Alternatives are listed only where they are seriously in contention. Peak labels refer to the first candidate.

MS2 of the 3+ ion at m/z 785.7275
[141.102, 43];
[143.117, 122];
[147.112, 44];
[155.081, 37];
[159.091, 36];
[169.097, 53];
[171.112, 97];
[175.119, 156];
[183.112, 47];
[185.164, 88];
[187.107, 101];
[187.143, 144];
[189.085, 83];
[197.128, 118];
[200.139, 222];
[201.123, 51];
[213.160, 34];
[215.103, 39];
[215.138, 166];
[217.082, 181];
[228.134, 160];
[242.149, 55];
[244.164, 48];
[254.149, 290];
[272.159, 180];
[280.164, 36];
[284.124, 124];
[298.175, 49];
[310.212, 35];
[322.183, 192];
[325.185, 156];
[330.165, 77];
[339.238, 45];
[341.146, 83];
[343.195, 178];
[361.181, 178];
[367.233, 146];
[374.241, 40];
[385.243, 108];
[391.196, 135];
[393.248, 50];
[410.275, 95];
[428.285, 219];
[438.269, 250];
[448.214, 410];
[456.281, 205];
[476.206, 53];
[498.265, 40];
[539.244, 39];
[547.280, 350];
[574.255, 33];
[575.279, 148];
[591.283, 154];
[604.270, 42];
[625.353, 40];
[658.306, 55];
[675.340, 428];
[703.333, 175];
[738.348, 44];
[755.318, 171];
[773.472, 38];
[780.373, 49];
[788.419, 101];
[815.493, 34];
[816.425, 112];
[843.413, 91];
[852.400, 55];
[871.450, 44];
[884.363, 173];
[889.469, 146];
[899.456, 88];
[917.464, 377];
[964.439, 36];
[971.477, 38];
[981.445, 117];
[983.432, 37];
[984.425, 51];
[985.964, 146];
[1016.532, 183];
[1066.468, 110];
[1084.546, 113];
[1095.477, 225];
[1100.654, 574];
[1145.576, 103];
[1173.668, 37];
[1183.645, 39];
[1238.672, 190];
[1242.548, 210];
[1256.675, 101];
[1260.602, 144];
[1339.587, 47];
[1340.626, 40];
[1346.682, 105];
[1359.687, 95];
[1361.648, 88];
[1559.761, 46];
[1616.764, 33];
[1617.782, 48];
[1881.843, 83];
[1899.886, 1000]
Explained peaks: 175.119 (y1), 361.181 (y3), 448.214 (y4), 547.280 (y5), 675.340 (y6), 788.419 (y7), 917.464 (y8), 1016.532 (y9), 1145.576 (y10), 1260.602 (y11), 1361.648 (y12), 1559.761 (y14), 780.373 (y14^2), 1616.764 (y15), 1899.886 (y18), 985.964 (y19^2), 171.112 (b2), 272.159 (b3), 385.243 (b4), 456.281 (b5), 899.456 (y8-H2O), 254.149 (b3-H2O), 367.233 (b4-H2O), 438.269 (b5-H2O), 143.117 (a2), 244.164 (a3), 428.285 (a5), 141.102 (int(AP-CO)), 155.081 (int(GP)), 169.097 (int(AP)), 187.107 (int(VS)), 187.143 (int(LT-CO)), 189.085 (int(TD-CO)), 197.128 (int(LT-H2O)), 200.139 (int(QV-CO)), 215.138 (int(LT)), 217.082 (int(TD)), 228.134 (int(QV)), 242.149 (int(LQ)), 284.124 (int(PAD)), 341.146 (int(PADG)), 539.244 (int(PADGPT))
Best hit: GLTLAPADGPTTDEVT[Formyl]LQVSGER
Reliability: fairly high, 90%
Formula: C99H163N27O39; Error: +0.2 ppm; Backbone bonds with an ion: 17 of 22; Source protein: Serine/threonine-protein kinase/endoribonuclease IRE2 (ERN2, Q76MJ5); Position in protein: 314-336; Species: Homo sapiens; Observed mass: 2354.161 Da; Stretches of unproven order: G1-L2, P6-D8, P10-T11, G21-E22

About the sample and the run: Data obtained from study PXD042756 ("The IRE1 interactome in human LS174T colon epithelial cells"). This one is from Homo sapiens. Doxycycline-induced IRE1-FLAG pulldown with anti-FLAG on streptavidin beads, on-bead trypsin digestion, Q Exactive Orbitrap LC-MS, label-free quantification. Sample details: strain: LS174T; material: colon epithelial cell line. The peptides result from digestion with trypsin. The instrument was Q Exactive. Note that fragments of known charge are reported as if singly charged.